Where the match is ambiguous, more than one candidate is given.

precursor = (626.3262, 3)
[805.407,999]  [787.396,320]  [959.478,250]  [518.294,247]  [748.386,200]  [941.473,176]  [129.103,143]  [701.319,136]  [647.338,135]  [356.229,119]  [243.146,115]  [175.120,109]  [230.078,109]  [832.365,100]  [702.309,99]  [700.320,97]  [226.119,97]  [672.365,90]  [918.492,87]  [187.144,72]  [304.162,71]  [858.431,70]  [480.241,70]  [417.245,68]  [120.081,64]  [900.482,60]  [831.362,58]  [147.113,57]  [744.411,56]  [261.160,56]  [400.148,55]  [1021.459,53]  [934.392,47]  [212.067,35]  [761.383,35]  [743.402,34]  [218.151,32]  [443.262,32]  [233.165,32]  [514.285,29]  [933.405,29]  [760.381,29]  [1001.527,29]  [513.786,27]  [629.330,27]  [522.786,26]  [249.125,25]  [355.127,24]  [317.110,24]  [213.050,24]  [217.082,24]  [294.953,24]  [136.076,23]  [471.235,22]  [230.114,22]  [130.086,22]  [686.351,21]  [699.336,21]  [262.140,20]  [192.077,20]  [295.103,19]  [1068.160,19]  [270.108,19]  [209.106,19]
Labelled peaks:
y1	175.120
internal-DT	217.082
b2-NH3	226.119
internal-TQ	230.114
b2	243.146
y2	304.162
b3	356.229
y3	417.245
b4	443.262
b9-H2O++	471.235
b9++	480.241
y4	518.294
y5-H2O	629.330
y5	647.338
b6	672.365
b7	743.402
y6	748.386
y14++	761.383
y7	805.407
b8	858.431
y8-H2O	900.482
y8	918.492
b9-H2O	941.473
b9	959.478
y9-H2O	1001.527
Ranked matches:
1. [+43.0058]-AKISTQADTIGTETLER - 99%
Modified residues: carbamylation on the N-terminus
Elemental formula: C77H133N23O31
Precursor mass error: +1.6 ppm
Share of listed intensity explained: 60%
From protein: Hemoglobin subunit zeta (HBZ, P02008)
Location: 16-32
Residues the ladder does not order: A1-K2, T5-Q6

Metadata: The biological source of the sample is Homo sapiens. Fragmented by HCD.